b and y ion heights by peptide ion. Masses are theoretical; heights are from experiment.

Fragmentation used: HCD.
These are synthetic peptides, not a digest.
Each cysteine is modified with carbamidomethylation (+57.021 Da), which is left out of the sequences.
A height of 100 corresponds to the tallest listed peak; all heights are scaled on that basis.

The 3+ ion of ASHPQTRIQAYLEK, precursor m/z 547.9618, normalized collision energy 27
673.875 : 100 <y11^2+>
296.135 : 18 <b3>
147.113 : 12 <y1>
748.386 : 10 <b13^2+>
683.865 : 8 <b12^2+>
627.323 : 7 <b11^2+>
742.404 : 6 <y12^2+>
545.791 : 5 <b10^2+>
276.155 : 3 <y2>
625.349 : 3 <y10^2+>
510.273 : 1 <b9^2+>
389.239 : 1 <y3>
159.076 : 1 <b2>
623.340 : 1 <y5>
785.920 : 1 <y13^2+>
561.319 : 1 <y9^2+>
552.303 : 1 <y4>
389.701 : 1 <b7^2+>
521.247 : 1 <b5>
864.483 : 1 <y7>
1090.575 : 1 <b10>
751.398 : 1 <y6>
1253.639 : 1 <b11>

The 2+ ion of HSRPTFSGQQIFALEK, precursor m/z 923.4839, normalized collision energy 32
563.773 : 100 <b10^2+>
620.315 : 58 <b11^2+>
729.368 : 35 <b13^2+>
693.849 : 26 <b12^2+>
460.277 : 22 <y4>
147.113 : 19 <y1>
389.239 : 18 <y3>
1126.539 : 17 <b10>
276.155 : 15 <y2>
998.480 : 15 <b9>
785.910 : 14 <b14^2+>
607.345 : 14 <y5>
1239.623 : 13 <b11>
1386.691 : 11 <b12>
381.199 : 11 <b3>
850.431 : 10 <b15^2+>

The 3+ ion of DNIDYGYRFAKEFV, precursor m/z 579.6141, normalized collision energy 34
230.077 : 100 <b2>
640.327 : 51 <y10^2+>
265.155 : 46 <y2>
697.841 : 40 <y11^2+>
558.795 : 28 <y9^2+>
118.086 : 18 <y1>
754.383 : 13 <y12^2+>
522.292 : 5 <y4>
343.161 : 4 <b3>
1116.584 : 4 <y9>
394.197 : 3 <y3>
448.753 : 2 <y7^2+>
740.398 : 1 <y6>
896.499 : 1 <y7>
593.329 : 1 <y5>
1059.562 : 1 <y8>
458.188 : 1 <b4>
1279.647 : 1 <y10>

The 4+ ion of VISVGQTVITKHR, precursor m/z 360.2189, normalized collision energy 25
541.320 : 100 <y4>
654.405 : 96 <y5>
427.764 : 84 <y7^2+>
520.304 : 72 <y9^2+>
327.706 : 64 <y5^2+>
213.160 : 49 <b2>
175.119 : 46 <y1>
377.240 : 42 <y6^2+>
312.178 : 41 <y2>
440.273 : 28 <y3>
753.473 : 22 <y6>
300.192 : 19 <b3>
271.164 : 12 <y4^2+>
613.354 : 9 <y11^2+>
491.793 : 6 <y8^2+>

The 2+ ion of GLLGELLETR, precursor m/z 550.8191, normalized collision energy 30
817.441 : 100 <y7>
171.113 : 37 <b2>
930.525 : 36 <y8>
631.377 : 34 <y5>
518.293 : 31 <y4>
405.209 : 23 <y3>
760.420 : 21 <y6>
276.167 : 15 <y2>
465.766 : 13 <y8^2+>
284.197 : 10 <b3>
175.119 : 8 <y1>
470.261 : 4 <b5>
583.345 : 4 <b6>
341.218 : 3 <b4>

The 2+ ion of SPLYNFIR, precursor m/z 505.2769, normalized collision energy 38
712.378 : 100 <y5>
825.462 : 67 <y6>
549.314 : 39 <y4>
185.092 : 37 <b2>
175.119 : 34 <y1>
298.176 : 12 <b3>
435.271 : 9 <y3>
922.515 : 6 <y7>
288.203 : 6 <y2>
461.761 : 6 <y7^2+>

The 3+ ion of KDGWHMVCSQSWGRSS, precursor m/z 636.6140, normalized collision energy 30
679.316 : 100 <y6>
592.284 : 53 <y5>
624.289 : 44 <b5>
406.204 : 40 <y4>
1054.437 : 34 <y9>
894.406 : 29 <y8>
312.648 : 26 <b5^2+>
378.168 : 25 <b6^2+>
890.370 : 25 <y15^2+>
807.374 : 23 <y7>
755.329 : 21 <b6>
854.398 : 17 <b7>
1153.505 : 16 <y10>
507.718 : 16 <b8^2+>
427.703 : 13 <b7^2+>
106.050 : 13 <y1>
711.306 : 13 <y12^2+>
551.234 : 12 <b9^2+>
615.263 : 11 <b10^2+>
244.129 : 10 <b2>
1101.460 : 8 <b9>
193.082 : 6 <y2>

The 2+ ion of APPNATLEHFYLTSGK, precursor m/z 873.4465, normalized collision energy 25
837.928 : 100 <y15^2+>
789.402 : 66 <y14^2+>
1577.796 : 50 <y14>
169.097 : 32 <b2>
1295.663 : 23 <y11>
1194.615 : 14 <y10>
1081.531 : 13 <y9>
451.230 : 13 <b5>
392.214 : 11 <y4>
794.404 : 9 <b8>
952.489 : 9 <y8>
1366.700 : 8 <y12>
1354.679 : 7 <b12>
1241.595 : 7 <b11>
291.166 : 7 <y3>
1480.743 : 7 <y13>
665.362 : 6 <b7>
668.361 : 6 <y6>
204.134 : 6 <y2>
815.430 : 6 <y7>
552.278 : 5 <b6>
505.298 : 5 <y5>
1455.727 : 4 <b13>
1078.532 : 3 <b10>